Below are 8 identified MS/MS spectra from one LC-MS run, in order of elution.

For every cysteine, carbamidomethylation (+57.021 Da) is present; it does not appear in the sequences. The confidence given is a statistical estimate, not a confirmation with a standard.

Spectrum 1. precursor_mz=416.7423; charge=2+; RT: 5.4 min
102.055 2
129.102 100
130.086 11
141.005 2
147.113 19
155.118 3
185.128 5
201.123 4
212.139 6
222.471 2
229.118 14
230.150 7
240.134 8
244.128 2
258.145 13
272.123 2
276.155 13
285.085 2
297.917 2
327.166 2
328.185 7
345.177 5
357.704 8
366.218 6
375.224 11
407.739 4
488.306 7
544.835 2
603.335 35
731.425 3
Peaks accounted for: 102.06: immonium E, 129.10: y1-H2O, 130.09: y1-NH3, 147.11: y1, 201.12: int. DI-CO, 212.14: b2-H2O, 229.12: int. DI, 230.15: b2, 244.13: int. KD, 258.15: y2-H2O, 276.16: y2, 327.17: b3-H2O, 328.19: int. DIV, 345.18: b3, 357.70: y6-NH3++, 366.22: y6++, 375.22: y3, 407.74: prec-H2O++, 488.31: y4, 603.34: y5, 731.43: y6
Ranking:
1) TKDIVEK | 99%
Cleavages seen: 6 of 6
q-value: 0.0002
Precursor neutral mass: 831.470 Da

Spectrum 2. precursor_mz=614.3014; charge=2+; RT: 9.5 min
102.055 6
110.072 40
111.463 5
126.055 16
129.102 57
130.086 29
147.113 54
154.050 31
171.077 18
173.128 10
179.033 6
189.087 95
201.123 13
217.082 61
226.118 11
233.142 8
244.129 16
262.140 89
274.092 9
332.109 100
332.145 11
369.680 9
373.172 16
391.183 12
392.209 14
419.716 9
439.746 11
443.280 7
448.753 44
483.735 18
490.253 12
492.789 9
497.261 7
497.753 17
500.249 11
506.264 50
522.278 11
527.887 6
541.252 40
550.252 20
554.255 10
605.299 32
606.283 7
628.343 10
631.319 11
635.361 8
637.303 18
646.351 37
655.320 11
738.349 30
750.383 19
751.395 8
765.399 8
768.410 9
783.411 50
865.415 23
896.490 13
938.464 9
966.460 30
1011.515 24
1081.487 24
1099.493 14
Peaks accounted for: 102.06: immonium E, 110.07: immonium H, 129.10: y1-H2O, 130.09: y1-NH3, 147.11: y1, 189.09: a2, 217.08: b2, 244.13: y2-H2O, 262.14: y2, 332.11: b3, 369.68: b6++, 373.17: y3-H2O, 391.18: y3, 392.21: y6++, 439.75: y7-H2O++, 448.75: y7++, 483.74: b8++, 490.25: y4, 497.26: y8-H2O++, 497.75: y8-NH3++, 500.25: int. RVED, 506.26: y8++, 522.28: int. DLHR, 541.25: b9++, 605.30: prec-H2O++, 628.34: y5-H2O, 646.35: y5, 738.35: b6, 765.40: y6-H2O, 783.41: y6, 896.49: y7, 938.46: a8, 966.46: b8, 1011.52: y8, 1081.49: b9
Ranking:
1) SEDLHRVEDK | 99%
Cleavages seen: 8 of 9
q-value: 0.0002
Precursor neutral mass: 1226.588 Da

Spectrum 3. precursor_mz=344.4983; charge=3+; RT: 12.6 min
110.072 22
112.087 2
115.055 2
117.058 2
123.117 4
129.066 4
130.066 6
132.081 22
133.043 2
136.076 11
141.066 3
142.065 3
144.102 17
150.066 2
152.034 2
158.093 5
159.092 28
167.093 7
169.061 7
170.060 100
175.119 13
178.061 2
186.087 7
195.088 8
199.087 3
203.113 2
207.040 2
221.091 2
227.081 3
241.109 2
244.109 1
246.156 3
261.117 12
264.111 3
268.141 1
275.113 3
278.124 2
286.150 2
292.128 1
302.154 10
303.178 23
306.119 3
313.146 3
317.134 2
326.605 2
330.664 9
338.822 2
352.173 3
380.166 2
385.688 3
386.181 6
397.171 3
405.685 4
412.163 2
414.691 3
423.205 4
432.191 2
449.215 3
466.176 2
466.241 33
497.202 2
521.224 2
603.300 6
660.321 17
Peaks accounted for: 110.07: immonium H, 112.09: immonium R-NH3, 129.07: int. GA, 136.08: immonium Y, 158.09: y1-NH3, 159.09: immonium W, 167.09: int. GH-CO, 175.12: y1, 186.09: int. GQ, 195.09: int. GH, 221.09: int. YG, 244.11: b2, 246.16: y2, 275.11: b5-NH3++, 286.15: y3-NH3, 292.13: int. YGA, 302.15: y5++, 303.18: y3, 330.66: y6++, 338.82: prec-NH3+++, 380.17: int. GQGH, 386.18: y7-NH3++, 412.16: b4-NH3, 414.69: y8-NH3++, 423.21: y8++, 449.22: y4-NH3, 466.24: y4, 603.30: y5, 660.32: y6
Ranking:
1) WGQGHYGAR | 99%
Cleavages seen: 8 of 8
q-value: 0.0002
Precursor neutral mass: 1030.473 Da

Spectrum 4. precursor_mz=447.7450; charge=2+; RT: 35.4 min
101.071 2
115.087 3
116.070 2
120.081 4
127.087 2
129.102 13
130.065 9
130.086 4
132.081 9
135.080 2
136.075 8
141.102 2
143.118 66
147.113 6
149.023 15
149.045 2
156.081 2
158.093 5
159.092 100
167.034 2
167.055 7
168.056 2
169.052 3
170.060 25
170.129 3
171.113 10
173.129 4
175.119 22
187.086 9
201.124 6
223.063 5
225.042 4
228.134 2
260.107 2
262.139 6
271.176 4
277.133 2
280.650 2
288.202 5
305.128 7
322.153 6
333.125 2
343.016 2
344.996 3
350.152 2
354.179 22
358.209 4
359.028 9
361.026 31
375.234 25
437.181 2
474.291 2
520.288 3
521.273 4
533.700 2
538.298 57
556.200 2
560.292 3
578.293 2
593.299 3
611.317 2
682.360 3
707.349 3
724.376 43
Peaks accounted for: 136.08: immonium Y, 143.12: a2, 158.09: y1-NH3, 159.09: immonium W, 171.11: b2, 173.13: int. SL-CO, 175.12: y1, 201.12: int. SL, 271.18: y2-NH3, 288.20: y2, 322.15: int. WY-CO, 350.15: int. WY, 354.18: y5-NH3++, 358.21: y3-NH3, 375.23: y3, 437.18: int. WYS, 520.29: y4-H2O, 521.27: y4-NH3, 538.30: y4, 707.35: y5-NH3, 724.38: y5
Ranking:
1) GLWYSLR | 99%
Cleavages seen: 5 of 6
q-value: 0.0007
Precursor neutral mass: 893.475 Da

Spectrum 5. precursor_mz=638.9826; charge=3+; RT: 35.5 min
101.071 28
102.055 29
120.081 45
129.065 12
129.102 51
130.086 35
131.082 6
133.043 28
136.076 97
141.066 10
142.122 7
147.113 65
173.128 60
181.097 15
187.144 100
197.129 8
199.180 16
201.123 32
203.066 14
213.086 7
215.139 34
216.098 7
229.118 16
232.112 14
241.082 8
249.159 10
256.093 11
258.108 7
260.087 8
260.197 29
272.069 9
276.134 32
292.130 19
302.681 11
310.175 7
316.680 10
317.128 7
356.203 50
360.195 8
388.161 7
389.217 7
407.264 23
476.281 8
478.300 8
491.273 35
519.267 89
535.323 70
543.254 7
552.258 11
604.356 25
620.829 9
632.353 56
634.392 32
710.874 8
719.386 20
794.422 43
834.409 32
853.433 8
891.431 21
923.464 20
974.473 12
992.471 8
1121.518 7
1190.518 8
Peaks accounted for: 101.07: immonium Q, 102.06: immonium E, 120.08: immonium F, 129.07: int. GA, 129.10: y1-H2O, 130.09: y1-NH3, 133.04: immonium C(cam), 136.08: immonium Y, 147.11: y1, 173.13: int. IS-CO, 201.12: int. IS, 203.07: int. SD, 260.09: int. SDG, 260.20: y2, 276.13: int. GAF, 292.13: int. QY, 316.68: b5++, 317.13: int. CVG, 356.20: b3, 360.20: b6++, 389.22: int. GAFL, 407.26: y3, 478.30: y4, 491.27: a4, 519.27: b4, 535.32: y5, 552.26: b10-H2O++, 604.36: a5, 632.35: b5, 634.39: y6, 719.39: b6, 794.42: y7, 834.41: b7, 891.43: b8, 923.46: y8, 974.47: b9-H2O, 992.47: b9, 1121.52: b10
Ranking:
1) RAQYISDGTECVGAFLK | 99%
Cleavages seen: 14 of 16
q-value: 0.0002
Precursor neutral mass: 1913.926 Da

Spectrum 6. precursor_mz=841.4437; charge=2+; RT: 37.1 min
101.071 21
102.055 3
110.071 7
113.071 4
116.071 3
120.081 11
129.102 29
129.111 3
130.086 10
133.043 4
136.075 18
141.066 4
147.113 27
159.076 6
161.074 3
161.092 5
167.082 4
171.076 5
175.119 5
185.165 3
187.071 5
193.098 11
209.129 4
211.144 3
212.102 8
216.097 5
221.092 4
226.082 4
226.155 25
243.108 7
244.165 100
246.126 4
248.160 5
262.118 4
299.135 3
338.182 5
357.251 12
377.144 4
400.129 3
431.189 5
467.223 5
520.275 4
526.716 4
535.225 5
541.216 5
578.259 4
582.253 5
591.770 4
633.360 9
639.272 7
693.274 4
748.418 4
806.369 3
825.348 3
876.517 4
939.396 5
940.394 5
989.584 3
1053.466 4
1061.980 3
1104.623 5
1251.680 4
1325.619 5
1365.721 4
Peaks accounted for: 101.07: immonium Q, 102.06: immonium E, 120.08: immonium F, 129.10: y1-H2O, 130.09: y1-NH3, 136.08: immonium Y, 147.11: y1, 161.09: a2, 171.08: b2-H2O, 211.14: int. LP, 216.10: int. SQ, 226.16: y2-H2O, 243.11: int. QN, 244.17: y2, 262.12: int. NF, 299.14: b3-H2O, 357.25: y3, 377.14: int. NFD, 431.19: b4, 520.28: int. KEYV, 578.26: b5, 693.27: b6, 748.42: y6, 806.37: b7, 876.52: y7, 989.58: y8, 1104.62: y9, 1251.68: y10, 1325.62: b11, 1365.72: y11
Ranking:
1) TSQNFDIKEYVLPK | 99%
Cleavages seen: 9 of 13
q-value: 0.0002
Precursor neutral mass: 1680.873 Da
Probable co-eluting peptide: GEPNNSGGREPCIVINWGDEYR/3 at m/z 840.38, with 175.12: y1, 187.07: b2, 338.18: y2, 467.22: y3, 582.25: y4, 639.27: y5, 825.35: y6, 939.40: y7

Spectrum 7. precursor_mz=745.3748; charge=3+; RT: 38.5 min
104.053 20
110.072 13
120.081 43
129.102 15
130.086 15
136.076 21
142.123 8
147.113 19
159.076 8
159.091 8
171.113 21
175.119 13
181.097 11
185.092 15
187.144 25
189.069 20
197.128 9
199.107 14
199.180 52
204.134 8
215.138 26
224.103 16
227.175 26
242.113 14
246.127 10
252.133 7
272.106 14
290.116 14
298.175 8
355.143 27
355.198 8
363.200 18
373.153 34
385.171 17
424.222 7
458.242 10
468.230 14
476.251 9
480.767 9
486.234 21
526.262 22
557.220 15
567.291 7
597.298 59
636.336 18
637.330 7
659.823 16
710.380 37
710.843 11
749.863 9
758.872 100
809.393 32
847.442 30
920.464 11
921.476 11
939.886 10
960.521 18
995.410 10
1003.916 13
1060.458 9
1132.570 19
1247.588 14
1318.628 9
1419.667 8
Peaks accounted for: 104.05: immonium M, 110.07: immonium H, 136.08: immonium Y, 159.08: int. GT, 171.11: int. TP-CO, 175.12: y1, 181.10: int. TP-H2O, 187.14: int. TI-CO, 189.07: b2, 197.13: int. TI-H2O, 199.11: int. TP, 199.18: int. IL-CO, 215.14: int. TI, 227.18: int. IL, 272.11: b3-H2O, 290.12: b3, 363.20: y3, 373.15: b4-H2O, 385.17: int. PTAD, 424.22: y7++, 480.77: y8++, 486.23: b5-H2O, 526.26: y4, 557.22: int. PTADGD, 597.30: y5, 659.82: y12++, 710.38: y6, 749.86: y14-H2O++, 758.87: y14++, 809.39: y15++, 847.44: y7, 960.52: y8, 1132.57: y10, 1247.59: y11, 1318.63: y12, 1419.67: y13
Ranking:
1) MGTTILTPTADGDLHIAYTSR | 99%
Cleavages seen: 15 of 20
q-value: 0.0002
Precursor neutral mass: 2233.103 Da

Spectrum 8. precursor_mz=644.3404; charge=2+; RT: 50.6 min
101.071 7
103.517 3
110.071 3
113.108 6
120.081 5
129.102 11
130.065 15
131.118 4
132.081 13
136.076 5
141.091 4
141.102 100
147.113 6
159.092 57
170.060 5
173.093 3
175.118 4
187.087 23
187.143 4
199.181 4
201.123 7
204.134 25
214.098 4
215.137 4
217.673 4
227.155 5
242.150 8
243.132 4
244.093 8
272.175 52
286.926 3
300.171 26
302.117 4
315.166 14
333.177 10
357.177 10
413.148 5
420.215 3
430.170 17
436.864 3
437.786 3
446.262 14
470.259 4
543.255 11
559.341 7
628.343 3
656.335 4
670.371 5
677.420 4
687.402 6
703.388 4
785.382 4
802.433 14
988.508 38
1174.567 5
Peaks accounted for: 101.07: immonium Q, 129.10: y1-H2O, 147.11: y1, 159.09: immonium W, 204.13: y2, 215.14: int. IE-CO, 242.15: int. QI, 243.13: int. IE, 244.09: int. DQ, 272.18: a2, 300.17: b2, 315.17: y3-H2O, 333.18: y3, 357.18: int. DQI, 430.17: int. WDQ, 446.26: y4, 470.26: int. DQII, 543.26: int. WDQI, 559.34: y5, 670.37: y6-NH3, 687.40: y6, 802.43: y7, 988.51: y8
Ranking:
1) IWWDQIIEGK | 98%
Cleavages seen: 8 of 9
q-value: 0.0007
Precursor neutral mass: 1286.666 Da

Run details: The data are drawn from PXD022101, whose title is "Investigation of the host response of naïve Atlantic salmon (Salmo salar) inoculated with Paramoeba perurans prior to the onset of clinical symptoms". In terms of species, the sample is from Salmo salar. Experimental condition: material: blood serum. Digestion: trypsin. Acquired on Q Exactive with HCD.